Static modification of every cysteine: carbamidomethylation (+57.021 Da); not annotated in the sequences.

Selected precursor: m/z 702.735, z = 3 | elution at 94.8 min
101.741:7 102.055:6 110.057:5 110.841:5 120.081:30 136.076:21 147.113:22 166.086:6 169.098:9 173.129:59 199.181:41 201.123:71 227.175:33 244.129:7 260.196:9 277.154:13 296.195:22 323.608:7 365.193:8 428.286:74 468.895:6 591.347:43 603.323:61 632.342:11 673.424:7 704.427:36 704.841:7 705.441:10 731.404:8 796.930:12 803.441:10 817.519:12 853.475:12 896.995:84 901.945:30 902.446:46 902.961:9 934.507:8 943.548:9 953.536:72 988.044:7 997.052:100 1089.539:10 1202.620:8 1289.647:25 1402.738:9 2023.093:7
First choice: ISLSIDRLEFDLLYPAIK - near certain, 99%
Mods: none | Theoretical neutral mass: 2105.1772 Da | Cleavages seen: 11 of 17 | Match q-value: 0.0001 | Protein: BPI fold-containing family B member 1 (BPIFB1, Q8TDL5) | Residues: 223-240 | Order taken from the database: D6-D11, P15-A16
Ion assignments: {"E immonium": 102.06, "F immonium": 120.08, "Y immonium": 136.08, "y1": 147.11, "internal PA": 169.10, "a2": 173.13, "internal LL-CO": 199.18, "b2": 201.12, "internal LL": 227.18, "y2": 260.20, "internal LY": 277.15, "b3-H2O": 296.20, "y4": 428.29, "y5": 591.35, "y6": 704.43, "y13^2+": 796.93, "y7": 817.52, "y14^2+": 853.48, "y15^2+": 897.00, "y16^2+": 953.54, "y17-H2O^2+": 988.04, "y17^2+": 997.05, "b12": 1402.74}

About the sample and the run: The sample was sourced from Homo sapiens. Sample details: material: tracheal aspirate; clinical group: intubated premature infant with lung injury. Digestion: trypsin. Note that the data were acquired on Q Exactive with HCD fragmentation.